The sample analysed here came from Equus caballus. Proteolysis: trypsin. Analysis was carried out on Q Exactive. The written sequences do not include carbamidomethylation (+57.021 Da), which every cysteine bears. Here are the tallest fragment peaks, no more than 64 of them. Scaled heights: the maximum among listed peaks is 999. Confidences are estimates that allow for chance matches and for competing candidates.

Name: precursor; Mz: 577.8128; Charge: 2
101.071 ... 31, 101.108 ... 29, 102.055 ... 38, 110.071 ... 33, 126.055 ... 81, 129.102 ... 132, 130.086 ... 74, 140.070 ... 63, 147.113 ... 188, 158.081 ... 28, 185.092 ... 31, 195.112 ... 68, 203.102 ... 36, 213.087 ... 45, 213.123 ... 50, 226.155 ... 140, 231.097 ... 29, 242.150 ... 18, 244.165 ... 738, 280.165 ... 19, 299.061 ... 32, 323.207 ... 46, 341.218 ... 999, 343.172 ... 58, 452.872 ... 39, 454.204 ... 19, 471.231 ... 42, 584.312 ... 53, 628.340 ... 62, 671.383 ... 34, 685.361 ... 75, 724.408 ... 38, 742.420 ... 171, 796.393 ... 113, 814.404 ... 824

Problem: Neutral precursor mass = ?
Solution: M = (m/z − 1.00728) × 2 = 1153.611 Da.

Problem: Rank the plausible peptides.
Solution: ETLQRADPPK (prob. 0.99)

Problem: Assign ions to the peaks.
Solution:
ion	m/z
y1	147.113
y2	244.165
y3	341.218
b2	231.097
b5	628.340
b7	814.404
y1-H2O	129.102
y1-NH3	130.086
y2-H2O	226.155
y3-H2O	323.207
b2-H2O	213.087
b7-H2O	796.393
a1	102.055
a2	203.102
internal PP	195.112
internal LQ	242.150
internal RAD	343.172
internal QRAD	471.231
Q immonium	101.071
K immonium	101.108

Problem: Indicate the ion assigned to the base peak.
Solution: The m/z 341.218 peak is y3, meaning the last 3 residues (PPK), charge 1+.